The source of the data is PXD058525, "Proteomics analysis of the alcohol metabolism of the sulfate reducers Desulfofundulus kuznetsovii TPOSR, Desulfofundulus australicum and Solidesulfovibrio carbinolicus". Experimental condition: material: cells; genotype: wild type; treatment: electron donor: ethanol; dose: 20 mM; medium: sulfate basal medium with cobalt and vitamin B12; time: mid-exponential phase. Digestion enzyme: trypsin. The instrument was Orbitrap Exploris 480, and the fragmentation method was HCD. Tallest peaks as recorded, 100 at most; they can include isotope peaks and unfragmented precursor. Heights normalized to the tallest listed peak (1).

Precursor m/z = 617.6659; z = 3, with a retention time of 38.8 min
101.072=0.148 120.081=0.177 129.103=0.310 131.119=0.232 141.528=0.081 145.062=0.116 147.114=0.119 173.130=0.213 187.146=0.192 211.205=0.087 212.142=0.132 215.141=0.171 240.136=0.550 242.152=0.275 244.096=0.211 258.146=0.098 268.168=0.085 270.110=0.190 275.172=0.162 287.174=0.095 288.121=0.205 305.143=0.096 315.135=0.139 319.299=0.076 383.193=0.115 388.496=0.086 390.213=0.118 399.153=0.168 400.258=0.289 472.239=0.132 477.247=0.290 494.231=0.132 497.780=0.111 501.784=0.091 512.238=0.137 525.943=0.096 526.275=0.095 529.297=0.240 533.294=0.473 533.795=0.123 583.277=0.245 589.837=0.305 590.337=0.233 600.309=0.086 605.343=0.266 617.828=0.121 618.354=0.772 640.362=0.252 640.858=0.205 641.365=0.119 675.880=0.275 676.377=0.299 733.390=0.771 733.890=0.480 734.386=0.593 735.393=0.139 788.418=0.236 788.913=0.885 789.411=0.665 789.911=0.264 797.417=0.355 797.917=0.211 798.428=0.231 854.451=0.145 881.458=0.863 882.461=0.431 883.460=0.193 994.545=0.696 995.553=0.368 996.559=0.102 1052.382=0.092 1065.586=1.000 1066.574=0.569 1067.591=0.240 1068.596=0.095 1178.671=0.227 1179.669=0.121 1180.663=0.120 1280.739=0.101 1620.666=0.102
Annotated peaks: 147.114 [y1+ +K], 390.213 [y3+ +GW], 477.247 [y4+ +S], 605.343 [y5+ +K], 881.458 [y7+ +FE], 994.545 [y8+ +L], 497.780 [y8++], 1065.586 [y9+ +A], 533.294 [y9++], 1178.671 [y10+ +I], 589.837 [y10++], 640.362 [y11++ +T], 675.880 [y12++ +A], 733.390 [y13++ +D], 797.417 [y14++ +Q], 145.062 [b2+ +GS], 258.146 [b3+ +L], 129.103 [y1-H2O+], 788.418 [y14-H2O++], 788.913 [y14-NH3++], 240.136 [b3-H2O+], 187.146 [TI-CO internal], 215.141 [TI internal], 242.152 [LQ internal], 244.096 [QD internal], 270.110 [DAT-H2O internal], 288.121 [DAT internal], 315.135 [QDA internal], 101.072 [immonium Q], 120.081 [immonium F], 533.795 [y9++ M+1], 590.337 [y10++ M+1], 640.858 [y11++ M+1], 641.365 [y11++ M+2], 676.377 [y12++ M+1], 733.890 [y13++ M+1], 734.386 [y13++ M+2], 789.411 [y14-NH3++ M+1], 789.911 [y14-NH3++ M+2], 797.917 [y14++ M+1], 882.461 [y7+ M+1], 883.460 [y7+ M+2], 995.553 [y8+ M+1], 996.559 [y8+ M+2], 1179.669 [y10+ M+1], 1180.663 [y10+ M+2]
First choice: GSLQDATIALFEKSGWK - 0.99
Mods: none | Theoretical neutral mass: 1849.9574 Da | Precursor error: +10.0 ppm | Cleavages seen: 13 of 16 | From protein: ATP phosphoribosyltransferase (hisG, A0A4P6HH31) | Position in protein: 14-30 | Residues whose order the peaks leave open: G1-S2, F11-E12, G15-W16